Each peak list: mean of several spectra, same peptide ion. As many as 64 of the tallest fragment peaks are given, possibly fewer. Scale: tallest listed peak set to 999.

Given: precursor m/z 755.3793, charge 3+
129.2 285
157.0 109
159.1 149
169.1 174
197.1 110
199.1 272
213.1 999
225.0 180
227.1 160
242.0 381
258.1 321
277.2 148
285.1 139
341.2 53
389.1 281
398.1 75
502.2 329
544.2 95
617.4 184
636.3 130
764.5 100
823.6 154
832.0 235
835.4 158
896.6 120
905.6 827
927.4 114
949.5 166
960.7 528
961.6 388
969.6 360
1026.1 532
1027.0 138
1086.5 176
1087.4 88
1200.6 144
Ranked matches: {"VLIQ[Deamidated]FEDFANHNAFDLLEK": 0.98}
Mods: deamidation on Q4 | Chemical formula: C105H154N24O32 | Calculated monoisotopic mass: 2263.1161 Da | Bond coverage: 13 of 18 | Protein: NADP-dependent malic enzyme, chloroplastic (MOD1, P16243) | Organism: Zea mays | Stretches of unproven order: V1-L2, E6-F8, L17-K19
Fragment matches: 213.1 is b2 | 905.6 is y15^2 | 1026.1 is y17^2 | 969.6 is y16^2 | 502.2 is y4 | 258.1 is y2-H2O | 389.1 is y3 | 832.0 is y14^2 | 617.4 is y5 | 1086.5 is y9 | 949.5 is y8 | 835.4 is y7 | 1200.6 is y10 | 636.3 is y11^2 | 896.6 is y15-H2O^2 | 764.5 is y6 | 544.2 is y9^2 | 1087.4 is y9 isotope

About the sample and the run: The analysed material came from Zea mays. Fragmented using HCD. Expect fragment mass errors of up to 0.5 m/z.